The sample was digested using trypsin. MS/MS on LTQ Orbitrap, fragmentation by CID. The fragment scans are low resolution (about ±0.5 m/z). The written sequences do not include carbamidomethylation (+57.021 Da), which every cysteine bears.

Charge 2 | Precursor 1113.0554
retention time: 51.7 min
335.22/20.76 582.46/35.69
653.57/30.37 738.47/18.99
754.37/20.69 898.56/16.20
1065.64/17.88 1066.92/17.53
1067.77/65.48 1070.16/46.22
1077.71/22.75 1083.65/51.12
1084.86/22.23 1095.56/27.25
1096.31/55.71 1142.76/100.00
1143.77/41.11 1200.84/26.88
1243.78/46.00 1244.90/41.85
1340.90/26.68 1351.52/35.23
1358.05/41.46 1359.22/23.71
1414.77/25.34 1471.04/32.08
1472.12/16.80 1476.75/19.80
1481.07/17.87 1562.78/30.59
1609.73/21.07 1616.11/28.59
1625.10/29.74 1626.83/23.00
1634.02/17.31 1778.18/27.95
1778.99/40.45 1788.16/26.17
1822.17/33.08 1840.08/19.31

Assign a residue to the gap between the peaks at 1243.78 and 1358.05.
Subtraction gives 114.27, which matches the residue mass of asparagine (N) (114.04).

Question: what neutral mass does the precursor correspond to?
Neutral mass = 2 × (m/z − 1.00728) = 2224.096 Da.

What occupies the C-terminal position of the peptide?
Arginine, written R.

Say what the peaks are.
1142.76 y11 | 1083.65 b10 | 1243.78 y12 | 1244.90 y12 13C | 1358.05 y13 | 1143.77 y11 13C | 582.46 y5 | 1471.04 y14 | 653.57 y6 | 1778.18 y17 | 1340.90 y13-NH3 | 1414.77 b13 | 1359.22 y13 13C | 1626.83 b16-NH3 | 335.22 b3 | 754.37 y7 | 1840.08 b18 | 738.47 b7-NH3 | 1065.64 b10-H2O | 1634.02 y15 | 1472.12 y14 13C | 898.56 y9

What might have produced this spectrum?
1) NYGIGSYLNTPFSGTAPVPNR [0.99]

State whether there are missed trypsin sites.
No, none.

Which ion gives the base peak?
The peak at m/z 1142.76 is y11: the last 11 residues (PFSGTAPVPNR), charge 1+.

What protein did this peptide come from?
beta-glucosidase (ACA1_248220, L8GZ68), residues 88 to 108.